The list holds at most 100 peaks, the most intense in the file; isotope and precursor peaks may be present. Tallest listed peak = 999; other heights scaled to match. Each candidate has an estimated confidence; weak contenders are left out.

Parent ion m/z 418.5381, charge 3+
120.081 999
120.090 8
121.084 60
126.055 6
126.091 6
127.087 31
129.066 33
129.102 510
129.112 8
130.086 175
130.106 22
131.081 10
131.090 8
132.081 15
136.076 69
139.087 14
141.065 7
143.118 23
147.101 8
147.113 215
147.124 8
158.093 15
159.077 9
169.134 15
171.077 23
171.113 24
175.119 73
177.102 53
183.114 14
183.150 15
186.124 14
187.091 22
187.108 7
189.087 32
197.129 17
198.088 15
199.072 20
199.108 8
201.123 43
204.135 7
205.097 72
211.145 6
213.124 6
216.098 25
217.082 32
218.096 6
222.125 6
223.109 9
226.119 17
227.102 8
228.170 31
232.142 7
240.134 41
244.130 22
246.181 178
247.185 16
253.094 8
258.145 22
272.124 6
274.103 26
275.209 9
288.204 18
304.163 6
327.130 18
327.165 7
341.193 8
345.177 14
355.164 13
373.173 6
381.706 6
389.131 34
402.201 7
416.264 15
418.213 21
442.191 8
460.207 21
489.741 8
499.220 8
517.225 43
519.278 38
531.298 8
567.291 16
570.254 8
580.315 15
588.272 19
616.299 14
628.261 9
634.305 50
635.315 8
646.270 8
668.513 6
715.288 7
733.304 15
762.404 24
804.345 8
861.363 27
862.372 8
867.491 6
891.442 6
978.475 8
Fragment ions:
147.113,y1+
246.181,y2+
519.278,y5+
634.305,y6+
762.404,y7+
381.706,y7++
891.442,y8+
978.475,y9+
489.741,y9++
205.097,b2+
129.102,y1-H2O+
130.086,y1-NH3+
228.170,y2-H2O+
616.299,y6-H2O+
177.102,a2+
129.066,internal GA
131.081,internal AS-CO
141.065,internal AS-H2O
159.077,internal AS
189.087,internal SE-CO
198.088,internal GAS-H2O
199.072,internal SE-H2O
216.098,internal GAS
217.082,internal SE
240.134,internal EK-H2O
244.130,internal KD
258.145,internal EK
272.124,internal GDV
274.103,internal DTG
327.165,internal SEK-H2O
345.177,internal SEK
355.164,internal EKD-H2O
373.173,internal EKD
389.131,internal DTGD
402.201,internal KDTG
460.207,internal SEKD
120.081,F immonium
121.084,F immonium isotope
130.106,y1-H2O+ isotope
131.090,y1-NH3+ isotope
247.185,y2+ isotope
Proposed peptides: {"FGASEKDTGDVK": "almost certain, 99%"}
Modifications: none | Formula: C53H84N14O21 | Calculated mass: 1252.5935 Da | Share of listed intensity explained: 77% | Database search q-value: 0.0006 | Organism: Treponema denticola

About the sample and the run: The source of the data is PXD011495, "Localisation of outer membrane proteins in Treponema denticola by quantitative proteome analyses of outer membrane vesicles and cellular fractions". Sample origin: Treponema denticola ATCC 35405. Label-free proteomics of Treponema denticola outer membrane vesicles and cellular fractions to localise outer membrane proteins and lipoproteins. Whole cell samples are compared with other fractions across replicates. Experimental condition: strain: ATCC 35405. Proteolytic enzyme: trypsin. Instrument: Q Exactive; fragmentation: HCD.